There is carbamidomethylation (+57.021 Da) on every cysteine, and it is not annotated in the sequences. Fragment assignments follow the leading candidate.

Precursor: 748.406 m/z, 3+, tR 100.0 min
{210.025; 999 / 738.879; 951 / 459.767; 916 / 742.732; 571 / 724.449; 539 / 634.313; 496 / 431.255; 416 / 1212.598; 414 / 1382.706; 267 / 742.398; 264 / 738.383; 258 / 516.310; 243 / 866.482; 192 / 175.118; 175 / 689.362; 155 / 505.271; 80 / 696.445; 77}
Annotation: y1 = 175.118 | y7 = 866.482 | y11 = 1212.598 | y13 = 1382.706 | b8 = 724.449 | b9 2+ = 431.255 | b10 2+ = 459.767 | b11 2+ = 516.310 | b15 2+ = 689.362 | p-H2O 3+ = 742.398 | p-NH3 3+ = 742.732
Putative IDs:
1) RAGAIVGVHGLSSGDHQIALER (90%)
Mods: none | Elemental formula: C95H159N33O30 | Theoretical neutral mass: 2242.1931 Da | Matched intensity: 59% | Bonds covered: 6 of 21 | Source protein: Bifunctional protein PutA (putA, Q88D80) | Position in protein: 1272-1293 | Protein's organism: Pseudomonas putida

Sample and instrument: Sample species: Pseudomonas putida KT2440. Experimental condition: strain: PaW85 (KT2440 isogenic); material: whole cells; genotype: wild type; medium: M9 glucose + casamino acids; time: mid-log phase. Protease for the digest: trypsin. Source instrument: LTQ Orbitrap XL.